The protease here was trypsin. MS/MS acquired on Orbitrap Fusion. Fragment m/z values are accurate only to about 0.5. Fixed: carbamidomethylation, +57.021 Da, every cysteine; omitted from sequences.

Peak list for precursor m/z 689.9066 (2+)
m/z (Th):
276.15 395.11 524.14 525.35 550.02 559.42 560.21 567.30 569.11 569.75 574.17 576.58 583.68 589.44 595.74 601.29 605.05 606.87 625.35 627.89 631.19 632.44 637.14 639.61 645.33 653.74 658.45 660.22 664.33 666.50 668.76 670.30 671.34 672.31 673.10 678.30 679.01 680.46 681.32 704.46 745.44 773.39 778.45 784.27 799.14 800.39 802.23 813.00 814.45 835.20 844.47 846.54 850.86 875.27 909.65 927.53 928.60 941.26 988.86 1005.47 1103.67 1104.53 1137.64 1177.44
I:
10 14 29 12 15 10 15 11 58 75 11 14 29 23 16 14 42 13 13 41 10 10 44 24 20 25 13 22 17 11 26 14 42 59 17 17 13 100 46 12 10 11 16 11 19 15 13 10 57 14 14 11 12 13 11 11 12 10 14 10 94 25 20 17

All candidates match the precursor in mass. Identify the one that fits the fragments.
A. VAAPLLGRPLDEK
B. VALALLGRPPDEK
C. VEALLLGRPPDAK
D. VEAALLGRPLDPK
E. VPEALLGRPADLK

Option A. Matched b and y ions stand at 11 for A, 4 for B, 2 for C, 1 for D and 2 for E.

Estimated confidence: 99%
Annotated peaks:
ion	m/z
precursor-H2O++	680.46
b11	1103.67
y10++	569.75
y7	814.45
y11++	605.05
b11 isotope	1104.53
y10	1137.64
b8	778.45
y5	601.29
y8	927.53
y2	276.15